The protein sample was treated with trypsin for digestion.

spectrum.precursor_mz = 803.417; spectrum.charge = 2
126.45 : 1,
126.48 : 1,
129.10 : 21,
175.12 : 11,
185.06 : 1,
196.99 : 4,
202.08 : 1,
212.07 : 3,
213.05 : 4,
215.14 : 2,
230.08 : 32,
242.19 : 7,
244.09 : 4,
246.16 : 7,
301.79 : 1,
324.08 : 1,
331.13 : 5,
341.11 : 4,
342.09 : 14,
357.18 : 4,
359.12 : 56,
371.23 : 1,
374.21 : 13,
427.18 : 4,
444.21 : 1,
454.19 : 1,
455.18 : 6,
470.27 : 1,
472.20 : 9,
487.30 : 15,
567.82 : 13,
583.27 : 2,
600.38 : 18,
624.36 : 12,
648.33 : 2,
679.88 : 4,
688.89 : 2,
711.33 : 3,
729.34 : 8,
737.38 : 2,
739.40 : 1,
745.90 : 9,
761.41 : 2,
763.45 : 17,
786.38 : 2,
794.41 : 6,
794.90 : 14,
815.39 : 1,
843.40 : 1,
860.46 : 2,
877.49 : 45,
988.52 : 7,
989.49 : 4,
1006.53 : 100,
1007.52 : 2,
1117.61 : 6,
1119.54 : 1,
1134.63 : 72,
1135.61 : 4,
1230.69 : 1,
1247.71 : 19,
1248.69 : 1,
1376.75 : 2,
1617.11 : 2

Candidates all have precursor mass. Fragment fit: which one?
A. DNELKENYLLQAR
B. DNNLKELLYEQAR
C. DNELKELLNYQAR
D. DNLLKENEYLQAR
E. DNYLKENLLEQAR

A = DNELKENYLLQAR.

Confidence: 0.99
Marked peaks:
y1 175.12
a2 202.08
b2-H2O 212.07
b2-NH3 213.05
b2 230.08
internal LK 242.19
internal NE 244.09
y2 246.16
a3 331.13
b3-H2O 341.11
b3-NH3 342.09
b3 359.12
internal ELK 371.23
y3 374.21
a4 444.21
b4-H2O 454.19
b4-NH3 455.18
y4-NH3 470.27
b4 472.20
y4 487.30
y9++ 567.82
b5-NH3 583.27
y5 600.38
y10++ 624.36
y11-H2O++ 679.88
y11++ 688.89
b6-H2O 711.33
b6 729.34
y12++ 745.90
y6 763.45
prec-H2O++ 794.41
prec-NH3++ 794.90
y7-NH3 860.46
y7 877.49
y8-H2O 988.52
y8 1006.53
y9-NH3 1117.61
y9 1134.63
y10-NH3 1230.69
y10 1247.71
y11 1376.75